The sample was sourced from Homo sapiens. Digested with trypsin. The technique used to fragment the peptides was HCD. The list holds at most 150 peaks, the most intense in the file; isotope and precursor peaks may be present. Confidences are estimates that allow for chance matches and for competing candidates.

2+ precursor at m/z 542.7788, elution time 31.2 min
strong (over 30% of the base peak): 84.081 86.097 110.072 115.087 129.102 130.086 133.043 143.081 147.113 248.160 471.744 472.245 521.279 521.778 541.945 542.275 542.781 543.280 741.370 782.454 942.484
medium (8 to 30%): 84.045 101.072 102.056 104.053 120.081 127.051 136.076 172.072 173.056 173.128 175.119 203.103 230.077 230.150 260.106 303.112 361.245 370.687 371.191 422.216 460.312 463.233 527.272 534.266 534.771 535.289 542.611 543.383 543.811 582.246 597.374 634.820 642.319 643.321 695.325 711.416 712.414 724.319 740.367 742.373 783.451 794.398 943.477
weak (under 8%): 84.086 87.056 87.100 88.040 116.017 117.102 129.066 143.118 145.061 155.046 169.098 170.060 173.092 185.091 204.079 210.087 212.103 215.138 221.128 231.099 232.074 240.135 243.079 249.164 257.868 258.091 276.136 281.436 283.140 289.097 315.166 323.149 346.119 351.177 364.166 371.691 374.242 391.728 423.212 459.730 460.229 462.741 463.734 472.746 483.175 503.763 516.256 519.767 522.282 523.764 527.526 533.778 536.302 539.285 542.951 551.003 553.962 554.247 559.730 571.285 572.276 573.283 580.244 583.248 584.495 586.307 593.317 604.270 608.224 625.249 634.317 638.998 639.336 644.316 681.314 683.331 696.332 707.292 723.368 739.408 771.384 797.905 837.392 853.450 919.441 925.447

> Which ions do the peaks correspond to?
84.081 (imm(K-NH3)), 86.097 (imm(L/I)), 87.056 (imm(N)), 87.100 (imm(L/I) isotope), 110.072 (imm(H)), 115.087 (a1), 129.102 (y1-H2O), 130.086 (y1-NH3), 133.043 (imm(C(cam))), 143.081 (b1), 147.113 (y1), 204.079 (C[+57.0215]A-CO internal), 215.138 (IT internal), 230.150 (y2-H2O), 232.074 (C[+57.0215]A internal), 248.160 (y2), 249.164 (y2 isotope), 303.112 (b2), 346.119 (C[+57.0215]AN internal), 351.177 (NHV internal), 361.245 (y3), 391.728 (y7++), 422.216 (ANHV internal), 460.312 (y4), 462.741 (y8-H2O++), 463.233 (y8-NH3++), 463.734 (y8-NH3++ isotope), 471.744 (y8++), 472.245 (y8++ isotope), 472.746 (y8++ 2nd isotope), 483.175 (C[+57.0215]ANH internal), 533.778 (p-H2O++), 534.266 (p-NH3++), 534.771 (p-NH3++ isotope), 542.781 (p++), 543.280 (p++ isotope), 597.374 (y5), 608.224 (b5-NH3), 625.249 (b5), 707.292 (b6-NH3), 711.416 (y6), 712.414 (y6 isotope), 724.319 (b6), 782.454 (y7), 783.451 (y7 isotope), 925.447 (y8-NH3), 942.484 (y8)

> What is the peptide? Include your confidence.
1. [+43.0058]-VC[+57.0215]ANHVITK: 0.90

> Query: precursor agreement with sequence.
Error in ppm: -6.0 (calculated m/z 542.7820).